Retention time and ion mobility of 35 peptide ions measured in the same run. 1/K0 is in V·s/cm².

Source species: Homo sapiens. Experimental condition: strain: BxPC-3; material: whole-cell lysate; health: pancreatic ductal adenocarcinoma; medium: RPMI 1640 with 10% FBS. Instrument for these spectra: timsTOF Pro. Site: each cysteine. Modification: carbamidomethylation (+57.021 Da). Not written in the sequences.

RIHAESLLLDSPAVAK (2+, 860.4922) RT 30.0 min; 1/K0 = 1.157
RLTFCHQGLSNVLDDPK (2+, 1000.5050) RT 30.0 min; 1/K0 = 1.215
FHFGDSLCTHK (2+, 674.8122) RT 22.5 min; 1/K0 = 0.965
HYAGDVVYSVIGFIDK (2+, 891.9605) RT 50.8 min; 1/K0 = 1.113
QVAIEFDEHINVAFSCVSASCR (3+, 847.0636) RT 57.9 min; 1/K0 = 0.967
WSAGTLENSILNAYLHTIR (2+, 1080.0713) RT 54.6 min; 1/K0 = 1.338
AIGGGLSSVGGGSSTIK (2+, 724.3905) RT 27.1 min; 1/K0 = 0.999
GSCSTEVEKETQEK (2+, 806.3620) RT 13.1 min; 1/K0 = 1.080
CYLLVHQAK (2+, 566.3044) RT 19.8 min; 1/K0 = 0.912
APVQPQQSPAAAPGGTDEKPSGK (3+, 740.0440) RT 17.3 min; 1/K0 = 1.024
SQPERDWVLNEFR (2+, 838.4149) RT 35.8 min; 1/K0 = 1.067
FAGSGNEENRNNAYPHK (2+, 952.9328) RT 13.2 min; 1/K0 = 1.091
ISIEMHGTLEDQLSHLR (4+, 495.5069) RT 38.3 min; 1/K0 = 0.824
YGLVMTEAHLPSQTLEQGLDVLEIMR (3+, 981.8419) RT 57.3 min; 1/K0 = 1.244
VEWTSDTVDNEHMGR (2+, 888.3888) RT 25.5 min; 1/K0 = 1.110
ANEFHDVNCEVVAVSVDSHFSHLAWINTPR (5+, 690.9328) RT 43.8 min; 1/K0 = 0.936
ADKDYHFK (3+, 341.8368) RT 11.7 min; 1/K0 = 0.672
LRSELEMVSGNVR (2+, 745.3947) RT 27.4 min; 1/K0 = 1.012
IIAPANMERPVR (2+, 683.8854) RT 23.7 min; 1/K0 = 1.002
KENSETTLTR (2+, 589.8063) RT 11.3 min; 1/K0 = 0.874
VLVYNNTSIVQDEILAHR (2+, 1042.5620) RT 39.0 min; 1/K0 = 1.232
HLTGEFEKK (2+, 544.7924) RT 11.7 min; 1/K0 = 0.890
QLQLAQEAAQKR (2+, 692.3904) RT 18.8 min; 1/K0 = 1.010
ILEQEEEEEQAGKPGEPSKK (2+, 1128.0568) RT 17.8 min; 1/K0 = 1.180
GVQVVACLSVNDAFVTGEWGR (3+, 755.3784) RT 58.6 min; 1/K0 = 1.004
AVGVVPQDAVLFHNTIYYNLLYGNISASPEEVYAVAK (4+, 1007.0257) RT 57.5 min; 1/K0 = 1.214
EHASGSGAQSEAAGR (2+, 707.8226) RT 7.3 min; 1/K0 = 0.943
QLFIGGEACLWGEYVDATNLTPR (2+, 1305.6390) RT 58.8 min; 1/K0 = 1.328
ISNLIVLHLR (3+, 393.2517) RT 36.2 min; 1/K0 = 0.763
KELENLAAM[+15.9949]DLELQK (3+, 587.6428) RT 31.9 min; 1/K0 = 0.843
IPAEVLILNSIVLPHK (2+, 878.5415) RT 51.4 min; 1/K0 = 1.174
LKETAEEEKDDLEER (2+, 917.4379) RT 17.2 min; 1/K0 = 1.112
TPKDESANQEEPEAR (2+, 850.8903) RT 12.5 min; 1/K0 = 1.038
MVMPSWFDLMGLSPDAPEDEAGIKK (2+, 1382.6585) RT 56.6 min; 1/K0 = 1.368
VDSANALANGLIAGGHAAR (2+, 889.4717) RT 31.3 min; 1/K0 = 1.191